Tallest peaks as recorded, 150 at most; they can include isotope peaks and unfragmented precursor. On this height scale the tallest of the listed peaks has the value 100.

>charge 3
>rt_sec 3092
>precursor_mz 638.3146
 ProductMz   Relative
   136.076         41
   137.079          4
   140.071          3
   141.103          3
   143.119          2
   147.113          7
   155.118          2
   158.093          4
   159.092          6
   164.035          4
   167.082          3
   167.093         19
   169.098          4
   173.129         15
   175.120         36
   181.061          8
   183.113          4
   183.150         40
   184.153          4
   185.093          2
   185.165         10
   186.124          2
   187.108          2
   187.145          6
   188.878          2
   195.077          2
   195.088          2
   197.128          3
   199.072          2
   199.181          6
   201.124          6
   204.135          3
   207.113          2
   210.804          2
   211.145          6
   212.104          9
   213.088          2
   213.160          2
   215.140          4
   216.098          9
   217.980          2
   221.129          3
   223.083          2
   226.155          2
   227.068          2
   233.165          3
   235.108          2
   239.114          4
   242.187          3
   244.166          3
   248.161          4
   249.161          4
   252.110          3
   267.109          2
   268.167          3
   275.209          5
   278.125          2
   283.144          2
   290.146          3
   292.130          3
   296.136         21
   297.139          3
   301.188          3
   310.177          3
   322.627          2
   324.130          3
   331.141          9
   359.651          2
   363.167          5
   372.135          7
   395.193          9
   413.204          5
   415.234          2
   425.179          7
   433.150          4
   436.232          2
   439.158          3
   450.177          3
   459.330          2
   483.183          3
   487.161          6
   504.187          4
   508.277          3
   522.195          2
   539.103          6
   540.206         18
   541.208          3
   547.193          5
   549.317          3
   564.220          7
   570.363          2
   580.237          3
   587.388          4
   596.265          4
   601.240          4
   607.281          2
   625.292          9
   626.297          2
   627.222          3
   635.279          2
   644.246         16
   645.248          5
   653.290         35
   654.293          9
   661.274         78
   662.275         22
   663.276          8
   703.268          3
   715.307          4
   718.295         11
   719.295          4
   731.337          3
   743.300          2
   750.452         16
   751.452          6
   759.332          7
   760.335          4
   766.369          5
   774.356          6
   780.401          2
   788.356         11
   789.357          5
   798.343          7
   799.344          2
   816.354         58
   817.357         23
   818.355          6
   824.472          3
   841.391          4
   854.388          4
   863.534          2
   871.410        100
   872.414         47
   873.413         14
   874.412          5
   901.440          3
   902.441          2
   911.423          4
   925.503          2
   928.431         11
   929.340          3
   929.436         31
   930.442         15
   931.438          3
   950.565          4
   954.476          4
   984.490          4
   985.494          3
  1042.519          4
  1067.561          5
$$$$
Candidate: [Carbamidomethyl]-THEDLYIIPIPNC[Carbamidomethyl]DR
Conf.: 0.40
Competing matches: TH[Carbamidomethyl]EDLYIIPIPNC[Carbamidomethyl]DR (0.30)
The peaks do not settle the modification site.
Labelled peaks under the best match: 175.120: y1 +R | 290.146: y2 +D | 450.177: y3 +C[Carbamidomethyl] | 564.220: y4 +N | 661.274: y5 +P | 331.141: y5++ | 774.356: y6 +I | 871.410: y7 +P | 984.490: y8 +I | 296.136: b2 +[Carbamidomethyl]-TH | 425.179: b3 +E | 540.206: b4 +D | 653.290: b5 +L | 816.354: b6 +Y | 929.436: b7 +I | 1042.519: b8 +I | 158.093: y1-NH3 | 433.150: y3-NH3 | 547.193: y4-NH3 | 644.246: y5-NH3 | 322.627: y5-NH3++ | 854.388: y7-NH3 | 278.125: b2-H2O | 522.195: b4-H2O | 635.279: b5-H2O | 798.343: b6-H2O | 911.423: b7-H2O | 625.292: a5 | 788.356: a6 | 901.440: a7 | 183.150: int IP-CO | 211.145: int IP | 212.104: int PN | 239.114: int HE-CO | 267.109: int HE | 372.135: int PNC[Carbamidomethyl] | 487.161: int PNC[Carbamidomethyl]D | 136.076: immonium Y | 137.079: immonium Y iso1 | 184.153: int IP-CO iso1 | 297.139: b2 iso1 | 541.208: b4 iso1 | 626.297: a5 iso1 | 645.248: y5-NH3 iso1 | 654.293: b5 iso1 | 662.275: y5 iso1 | 663.276: y5 iso2 | 789.357: a6 iso1 | 799.344: b6-H2O iso1 | 817.357: b6 iso1 | 818.355: b6 iso2 | 872.414: y7 iso1 | 873.413: y7 iso2 | 874.412: y7 iso3 | 902.441: a7 iso1 | 930.442: b7 iso1 | 931.438: b7 iso2 | 985.494: y8 iso1

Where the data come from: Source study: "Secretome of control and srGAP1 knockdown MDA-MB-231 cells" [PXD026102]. The biological material was derived from Homo sapiens. Recorded for this sample: strain: MDA-MB-231; material: conditioned medium (secretome); health: breast cancer; time: 48 h conditioning. For digestion, trypsin was used. The experiment used Q Exactive HF as its mass spectrometer.